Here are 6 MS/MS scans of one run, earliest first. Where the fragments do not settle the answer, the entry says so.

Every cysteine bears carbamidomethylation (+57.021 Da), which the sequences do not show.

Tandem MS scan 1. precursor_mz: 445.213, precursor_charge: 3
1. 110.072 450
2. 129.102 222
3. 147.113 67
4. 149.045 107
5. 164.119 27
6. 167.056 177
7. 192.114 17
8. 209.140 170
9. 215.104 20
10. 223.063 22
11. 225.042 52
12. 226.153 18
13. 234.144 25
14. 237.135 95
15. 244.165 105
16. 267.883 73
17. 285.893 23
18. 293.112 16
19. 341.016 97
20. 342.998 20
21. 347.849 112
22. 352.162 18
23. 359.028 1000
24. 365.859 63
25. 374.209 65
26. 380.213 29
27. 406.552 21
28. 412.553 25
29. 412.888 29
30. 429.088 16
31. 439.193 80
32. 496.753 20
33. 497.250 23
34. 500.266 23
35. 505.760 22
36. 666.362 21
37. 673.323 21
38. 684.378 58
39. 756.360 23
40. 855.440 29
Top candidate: HVDSLSQRS[+79.9663]PK, 0.90; else HVDSLS[+79.9663]QRSPK, 0.05
Same sequence; the site is what is uncertain.
Marked peaks for the leading candidate:
| m/z | ion |
|---|---|
| 110.072 | imm H |
| 129.102 | y1-H2O |
| 209.140 | a2 |
| 244.165 | y2 |
| 237.135 | b2 |
| 439.193 | b4 |
| 147.113 | y1 |
| 684.378 | y6-H3PO4 |
| 412.888 | precursor-H3PO4^3+ isotope |
| 412.553 | precursor-H3PO4^3+ |
| 500.266 | y9-H3PO4^2+ |
| 497.250 | b9-H3PO4^2+ isotope |
| 496.753 | b9-H3PO4^2+ |
| 226.153 | y2-H2O |
| 352.162 | b3 |

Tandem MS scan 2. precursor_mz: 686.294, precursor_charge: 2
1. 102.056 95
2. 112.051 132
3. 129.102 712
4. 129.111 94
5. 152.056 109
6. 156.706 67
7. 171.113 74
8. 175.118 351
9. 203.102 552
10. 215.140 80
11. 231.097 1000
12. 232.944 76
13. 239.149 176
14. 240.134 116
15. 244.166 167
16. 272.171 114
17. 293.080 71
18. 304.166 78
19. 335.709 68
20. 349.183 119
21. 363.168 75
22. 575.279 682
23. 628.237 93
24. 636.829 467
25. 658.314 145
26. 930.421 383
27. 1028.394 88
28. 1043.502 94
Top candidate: TELGSQT[+79.9663]PESSR, 0.95; else TELGS[+79.9663]QTPESSR, 0.05
Same sequence; the site is what is uncertain.
Marked peaks for the leading candidate:
| m/z | ion |
|---|---|
| 231.097 | b2 |
| 575.279 | y5 |
| 203.102 | a2 |
| 930.421 | y9-H3PO4 |
| 175.118 | y1 |
| 658.314 | y6-H3PO4 |
| 349.183 | y3 |
| 102.056 | imm E |
| 1043.502 | y10-H3PO4 |
| 1028.394 | y9 |
| 171.113 | internal LG |

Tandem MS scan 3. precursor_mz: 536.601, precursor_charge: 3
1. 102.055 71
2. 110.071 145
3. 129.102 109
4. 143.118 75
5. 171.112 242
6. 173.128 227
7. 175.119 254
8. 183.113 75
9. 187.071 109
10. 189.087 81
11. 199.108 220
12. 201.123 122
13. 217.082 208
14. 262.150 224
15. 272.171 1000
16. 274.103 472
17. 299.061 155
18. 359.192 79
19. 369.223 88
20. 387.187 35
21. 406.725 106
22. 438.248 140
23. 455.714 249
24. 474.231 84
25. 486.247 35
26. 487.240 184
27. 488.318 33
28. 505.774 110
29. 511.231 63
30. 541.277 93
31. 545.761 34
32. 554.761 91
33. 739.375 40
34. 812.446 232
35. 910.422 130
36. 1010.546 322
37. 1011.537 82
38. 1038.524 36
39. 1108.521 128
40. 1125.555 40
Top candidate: ISEGLPTPTKMT[+79.9663]PR, 0.90; else ISEGLPTPT[+79.9663]KMTPR, 0.05
Same sequence; the site is what is uncertain.
Marked peaks for the leading candidate:
| m/z | ion |
|---|---|
| 272.171 | y2 |
| 274.103 | internal SEG |
| 1010.546 | y9-H3PO4 |
| 175.119 | y1 |
| 455.714 | y7^2+ |
| 171.112 | internal GL |
| 812.446 | y7-H3PO4 |
| 173.128 | a2 |
| 199.108 | internal PT |
| 217.082 | internal SE |
| 910.422 | y7 |
| 1108.521 | y9 |
| 201.123 | b2 |
| 505.774 | y9-H3PO4^2+ |
| 187.071 | internal EG |
| 406.725 | y7-H3PO4^2+ |
| 554.761 | y9^2+ |
| 189.087 | internal SE-CO |
| 359.192 | a4 |
| 143.118 | internal GL-CO |
| 183.113 | b2-H2O |
| 102.055 | imm E |
| 387.187 | b4 |
| 486.247 | y4-H3PO4 |
| 545.761 | y9-H2O^2+ |

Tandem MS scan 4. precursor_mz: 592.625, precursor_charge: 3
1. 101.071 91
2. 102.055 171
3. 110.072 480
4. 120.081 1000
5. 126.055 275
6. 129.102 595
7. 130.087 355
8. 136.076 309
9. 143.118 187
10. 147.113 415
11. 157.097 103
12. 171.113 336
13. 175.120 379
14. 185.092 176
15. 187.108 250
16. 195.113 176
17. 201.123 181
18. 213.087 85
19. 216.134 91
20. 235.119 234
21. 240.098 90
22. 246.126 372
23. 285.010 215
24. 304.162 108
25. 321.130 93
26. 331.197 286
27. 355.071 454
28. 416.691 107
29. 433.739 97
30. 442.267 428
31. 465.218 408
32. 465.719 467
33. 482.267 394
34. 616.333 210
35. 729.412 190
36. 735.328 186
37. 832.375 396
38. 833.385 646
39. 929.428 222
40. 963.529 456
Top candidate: LGS[+79.9663]SSTSIPHLSSPPTK, 0.30; else LGSS[+79.9663]STSIPHLSSPPTK, 0.25; else LGSSS[+79.9663]TSIPHLSSPPTK, 0.20; else LGSSSTS[+79.9663]IPHLSSPPTK, 0.05
Same sequence; the site is what is uncertain.
Marked peaks for the leading candidate:
| m/z | ion |
|---|---|
| 129.102 | y1-H2O |
| 110.072 | imm H |
| 963.529 | y9 |
| 442.267 | y4 |
| 147.113 | y1 |
| 482.267 | y9^2+ |
| 130.087 | y1-NH3 |
| 171.113 | b2 |
| 616.333 | y6 |
| 729.412 | y7 |
| 143.118 | a2 |
| 433.739 | y8^2+ |

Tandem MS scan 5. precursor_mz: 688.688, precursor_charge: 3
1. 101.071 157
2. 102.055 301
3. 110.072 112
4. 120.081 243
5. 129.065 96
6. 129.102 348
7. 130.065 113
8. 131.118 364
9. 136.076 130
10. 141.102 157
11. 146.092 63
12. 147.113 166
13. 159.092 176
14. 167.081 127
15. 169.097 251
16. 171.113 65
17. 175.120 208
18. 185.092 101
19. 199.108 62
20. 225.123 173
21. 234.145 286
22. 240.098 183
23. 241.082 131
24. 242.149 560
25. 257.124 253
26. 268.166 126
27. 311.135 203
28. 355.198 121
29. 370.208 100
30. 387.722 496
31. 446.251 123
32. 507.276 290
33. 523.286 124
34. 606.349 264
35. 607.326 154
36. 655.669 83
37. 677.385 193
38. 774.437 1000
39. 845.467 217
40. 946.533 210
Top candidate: LQQQAALS[+79.9663]PTTAPAVSSVSK, 0.85
Marked peaks:
| m/z | ion |
|---|---|
| 774.437 | y8 |
| 242.149 | b2 |
| 387.722 | y8^2+ |
| 129.102 | y1-H2O |
| 507.276 | y5 |
| 234.145 | y2 |
| 606.349 | y6 |
| 257.124 | internal QQ |
| 169.097 | internal AP |
| 845.467 | y9 |
| 946.533 | y10 |
| 677.385 | y7 |
| 225.123 | b2-NH3 |
| 147.113 | y1 |
| 141.102 | internal AP-CO |
| 101.071 | imm Q |
| 607.326 | y13-H3PO4^2+ |
| 268.166 | internal PAV |
| 355.198 | internal PAVS |
| 370.208 | b3 |
| 171.113 | internal AV |
| 199.108 | internal PT |

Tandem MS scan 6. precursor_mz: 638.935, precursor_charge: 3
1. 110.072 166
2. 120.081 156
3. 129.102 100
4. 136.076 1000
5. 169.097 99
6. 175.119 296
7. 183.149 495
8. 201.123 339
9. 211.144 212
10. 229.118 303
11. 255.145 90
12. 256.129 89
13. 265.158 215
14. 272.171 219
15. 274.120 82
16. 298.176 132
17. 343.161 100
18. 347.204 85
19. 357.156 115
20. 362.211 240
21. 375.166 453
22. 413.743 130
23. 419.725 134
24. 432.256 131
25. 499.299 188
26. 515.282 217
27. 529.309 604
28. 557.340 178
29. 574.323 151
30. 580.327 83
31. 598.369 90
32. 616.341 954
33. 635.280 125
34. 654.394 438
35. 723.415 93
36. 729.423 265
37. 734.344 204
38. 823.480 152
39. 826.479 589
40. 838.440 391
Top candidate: no peptide assigned

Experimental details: The sample originates from Homo sapiens. Cells lysed in guanidine HCl, trypsin digested, desalted on C18, phosphopeptides enriched by Fe3+-IMAC; nanoLC 3.5 h gradient on C18, Q Exactive Plus, data-dependent HCD, label-free. Recorded for this sample: health: multiple myeloma; strain: AMO-1; extract: phosphopeptide enrichment (Fe3+-IMAC). The enzyme used for digestion was trypsin. Fragmentation was carried out by HCD, with Q Exactive Plus as the instrument.